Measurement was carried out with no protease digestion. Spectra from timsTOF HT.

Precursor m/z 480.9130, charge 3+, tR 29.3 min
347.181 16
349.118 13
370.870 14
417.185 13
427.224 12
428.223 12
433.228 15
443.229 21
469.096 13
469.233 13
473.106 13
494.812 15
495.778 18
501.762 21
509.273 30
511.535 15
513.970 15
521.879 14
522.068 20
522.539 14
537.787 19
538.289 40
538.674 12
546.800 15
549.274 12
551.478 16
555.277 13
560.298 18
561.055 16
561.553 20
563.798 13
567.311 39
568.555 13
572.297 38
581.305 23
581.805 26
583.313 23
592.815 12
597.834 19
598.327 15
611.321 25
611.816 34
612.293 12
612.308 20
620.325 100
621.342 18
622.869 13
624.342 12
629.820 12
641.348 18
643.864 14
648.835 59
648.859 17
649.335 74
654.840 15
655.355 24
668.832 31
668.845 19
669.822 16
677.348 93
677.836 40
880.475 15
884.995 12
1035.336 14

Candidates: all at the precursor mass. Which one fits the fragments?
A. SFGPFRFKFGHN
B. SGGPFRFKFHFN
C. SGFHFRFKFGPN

B

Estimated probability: 99%
Fragment matches: 417.19 y3; 560.30 FKFH internal; 572.30 b10-H2O++; 581.31 b10++; 581.81 b10++ 13C; 611.82 y9-NH3++; 620.33 y9++; 648.84 y10++; 649.34 y10++ 13C; 654.84 b11++; 668.83 y11-NH3++; 677.35 y11++